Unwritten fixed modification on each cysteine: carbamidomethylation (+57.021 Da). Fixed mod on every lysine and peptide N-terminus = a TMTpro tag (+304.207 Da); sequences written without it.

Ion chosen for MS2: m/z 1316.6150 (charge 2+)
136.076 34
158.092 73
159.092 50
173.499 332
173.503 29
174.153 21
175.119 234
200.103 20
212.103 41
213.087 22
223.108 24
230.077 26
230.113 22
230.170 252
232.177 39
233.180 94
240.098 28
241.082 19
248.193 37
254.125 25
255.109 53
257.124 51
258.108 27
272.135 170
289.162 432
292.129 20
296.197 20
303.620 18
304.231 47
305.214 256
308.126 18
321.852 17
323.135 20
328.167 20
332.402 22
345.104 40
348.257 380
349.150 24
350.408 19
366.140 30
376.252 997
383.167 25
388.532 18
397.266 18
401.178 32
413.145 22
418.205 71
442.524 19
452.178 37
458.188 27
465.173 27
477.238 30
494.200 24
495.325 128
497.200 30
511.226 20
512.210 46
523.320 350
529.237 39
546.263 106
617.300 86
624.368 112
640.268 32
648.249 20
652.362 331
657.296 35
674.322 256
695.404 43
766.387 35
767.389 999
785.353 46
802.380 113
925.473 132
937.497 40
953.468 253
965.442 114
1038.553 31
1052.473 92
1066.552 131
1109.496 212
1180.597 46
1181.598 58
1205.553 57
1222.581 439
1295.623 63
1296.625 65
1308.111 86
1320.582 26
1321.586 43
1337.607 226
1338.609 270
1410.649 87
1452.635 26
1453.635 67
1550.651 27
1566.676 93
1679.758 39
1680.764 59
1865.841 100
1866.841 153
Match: AFEDWLNDDLGSYQGAQENR
Conf.: 99%
Alternatives: none in contention
PTMs: only the fixed ones | Elemental formula: C108[13C]7H167N29[15N]2O40 | Matched intensity: 82% | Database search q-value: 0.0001 | From protein: ADP-ribosylation factor GTPase-activating protein 1 (Arfgap1, Q62848)
Identified fragments:
m/z 136.076: Imm-Y
m/z 158.092: y1-NH3
m/z 159.092: Imm-W
m/z 175.119: y1
m/z 200.103: internal-AQ
m/z 230.077: internal-ND
m/z 230.113: internal-QE-CO
m/z 240.098: internal-QE-H2O
m/z 257.124: internal-QGA
m/z 258.108: internal-QE
m/z 272.135: y2-NH3
m/z 289.162: y2
m/z 292.129: internal-YQ
m/z 305.214: intact tag
m/z 308.126: internal-GSY
m/z 345.104: internal-NDD
m/z 348.257: a1
m/z 349.150: internal-YQG
m/z 376.252: b1
m/z 401.178: y3-NH3
m/z 418.205: y3
m/z 458.188: internal-LNDD
m/z 495.325: a2
m/z 523.320: b2
m/z 529.237: y4-NH3
m/z 546.263: y4
m/z 617.300: y5
m/z 624.368: a3
m/z 652.362: b3
m/z 657.296: y6-NH3
m/z 674.322: y6
m/z 767.389: b4
m/z 785.353: y7-NH3
m/z 802.380: y7
m/z 925.473: a5
m/z 953.468: b5
m/z 965.442: y8
m/z 1038.553: a6
m/z 1052.473: y9
m/z 1066.552: b6
m/z 1109.496: y10
m/z 1180.597: b7
m/z 1181.598: b7 iso1
m/z 1205.553: y11-NH3
m/z 1222.581: y11
m/z 1295.623: b8
m/z 1296.625: b8 iso1
m/z 1308.111: precursor-NH3 2+
m/z 1320.582: y12-NH3
m/z 1337.607: y12
m/z 1338.609: y12 iso1
m/z 1410.649: b9
m/z 1452.635: y13
m/z 1566.676: y14
m/z 1679.758: y15
m/z 1680.764: y15 iso1
m/z 1865.841: y16
m/z 1866.841: y16 iso1

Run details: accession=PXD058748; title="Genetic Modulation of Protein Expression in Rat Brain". The sample was sourced from Rattus norvegicus. The peptides come from proteins digested with trypsin. Fragmentation was carried out by HCD, with Orbitrap Fusion as the instrument.